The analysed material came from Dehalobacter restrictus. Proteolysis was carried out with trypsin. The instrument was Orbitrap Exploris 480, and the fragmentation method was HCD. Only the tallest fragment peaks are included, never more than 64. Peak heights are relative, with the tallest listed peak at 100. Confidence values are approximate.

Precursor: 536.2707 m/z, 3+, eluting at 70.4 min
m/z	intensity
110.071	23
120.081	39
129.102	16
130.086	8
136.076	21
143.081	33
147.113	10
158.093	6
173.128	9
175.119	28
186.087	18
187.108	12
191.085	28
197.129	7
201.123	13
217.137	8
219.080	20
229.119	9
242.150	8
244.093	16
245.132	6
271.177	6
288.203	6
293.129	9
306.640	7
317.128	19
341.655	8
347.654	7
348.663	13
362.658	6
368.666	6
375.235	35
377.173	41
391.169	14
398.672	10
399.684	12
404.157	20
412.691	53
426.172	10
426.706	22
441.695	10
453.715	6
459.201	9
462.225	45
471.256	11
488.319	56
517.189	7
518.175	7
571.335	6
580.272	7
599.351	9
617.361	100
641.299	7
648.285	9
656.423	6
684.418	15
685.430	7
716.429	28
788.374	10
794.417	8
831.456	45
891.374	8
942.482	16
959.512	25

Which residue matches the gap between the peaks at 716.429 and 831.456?
The peaks are 115.027 apart, matching aspartate (D) with residue mass 115.027.

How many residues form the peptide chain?
It contains 14 residues.

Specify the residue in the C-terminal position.
Arginine, R.

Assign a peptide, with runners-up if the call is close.
SMGQMIQDVELSIR (99%)

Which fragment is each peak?
m/z 158.093: y1-NH3
m/z 173.128: LS-CO internal
m/z 175.119: y1
m/z 186.087: GQ internal
m/z 191.085: a2
m/z 201.123: LS internal
m/z 217.137: MI-CO internal
m/z 219.080: b2
m/z 229.119: VE internal
m/z 242.150: IQ internal
m/z 244.093: QD internal
m/z 245.132: MI internal
m/z 271.177: y2-NH3
m/z 288.203: y2
m/z 317.128: MGQ internal
m/z 375.235: y3
m/z 404.157: b4
m/z 471.256: y8-H2O^2
m/z 488.319: y4
m/z 517.189: b5-H2O
m/z 518.175: b5-NH3
m/z 599.351: y5-H2O
m/z 617.361: y5
m/z 648.285: b6
m/z 716.429: y6
m/z 831.456: y7
m/z 891.374: b8
m/z 942.482: y8-NH3
m/z 959.512: y8

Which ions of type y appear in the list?
y1, y2, y3, y4, y5, y6, y7 and y8.

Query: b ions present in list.
b2, b4, b6 and b8.

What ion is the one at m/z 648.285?
m/z 648.285 is labelled b6, which refers to the first 6 residues (SMGQMI), charge 1+.